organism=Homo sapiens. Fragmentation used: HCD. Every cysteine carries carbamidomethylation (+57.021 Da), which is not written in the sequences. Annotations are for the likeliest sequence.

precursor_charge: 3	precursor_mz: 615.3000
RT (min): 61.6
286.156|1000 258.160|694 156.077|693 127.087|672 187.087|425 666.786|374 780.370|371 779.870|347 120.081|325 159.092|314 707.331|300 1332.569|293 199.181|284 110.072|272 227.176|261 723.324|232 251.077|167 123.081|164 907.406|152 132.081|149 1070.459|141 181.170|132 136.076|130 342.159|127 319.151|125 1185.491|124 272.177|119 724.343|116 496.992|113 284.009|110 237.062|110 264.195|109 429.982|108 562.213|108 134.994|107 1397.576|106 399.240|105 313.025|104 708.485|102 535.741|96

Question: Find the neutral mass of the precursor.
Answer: 1842.878 Da, found by subtracting 1.00728 from the m/z and multiplying the difference by 3.

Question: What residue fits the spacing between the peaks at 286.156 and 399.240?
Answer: It works out to 113.084, which fits leucine or isoleucine (L/I) (residue mass 113.084).

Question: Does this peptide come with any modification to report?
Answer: None to report.

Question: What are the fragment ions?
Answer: 156.077 -> y1 | 342.159 -> y2 | 707.331 -> y5 | 907.406 -> y7 | 1070.459 -> y8 | 535.741 -> y8^2 | 1185.491 -> y9 | 1332.569 -> y10 | 666.786 -> y10^2 | 723.324 -> y11^2 | 779.870 -> y12^2 | 286.156 -> b2 | 399.240 -> b3 | 258.160 -> a2 | 199.181 -> internal LL-CO | 227.176 -> internal LL | 110.072 -> imm H | 120.081 -> imm F | 136.076 -> imm Y | 159.092 -> imm W | 780.370 -> y12^2 iso1

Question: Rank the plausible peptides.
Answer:
1. VWLLFDYAEHDLWH: 99%

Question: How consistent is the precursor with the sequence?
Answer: The m/z calculates to 615.2983, so the error is +2.8 ppm.

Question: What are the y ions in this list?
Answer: y1, y2, y5, y7, y8, y9, y10, y11 and y12.

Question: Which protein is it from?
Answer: Cyclin-dependent kinase 8 (CDK8, P49336), residues 93 to 106; the same sequence is also encoded elsewhere (other genes: 1).